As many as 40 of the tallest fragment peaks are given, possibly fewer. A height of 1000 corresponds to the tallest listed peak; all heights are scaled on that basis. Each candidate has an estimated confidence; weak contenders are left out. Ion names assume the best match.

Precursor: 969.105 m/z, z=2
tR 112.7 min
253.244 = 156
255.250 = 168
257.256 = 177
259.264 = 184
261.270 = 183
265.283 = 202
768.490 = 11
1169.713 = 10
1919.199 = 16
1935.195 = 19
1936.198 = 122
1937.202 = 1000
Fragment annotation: y4 = 768.490, b5 = 1169.713, precursor = 1937.202
ID: (tmtpro)-K(tmtpro)FVADGIFK(tmtpro)
How sure: low, 60%
Lower-ranked matches: none
Precursor neutral mass: 1936.195 Da

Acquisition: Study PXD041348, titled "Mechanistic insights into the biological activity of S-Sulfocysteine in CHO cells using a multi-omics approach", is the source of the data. The biological material was derived from Cricetulus griseus. Sample conditions: run type: fraction series; strain: CHO-K1 GS; material: cells; extract: tryptic peptides, high pH reversed-phase fraction; fraction: fraction 4. The proteins underwent trypsin digestion. The spectra were recorded on timsTOF Pro.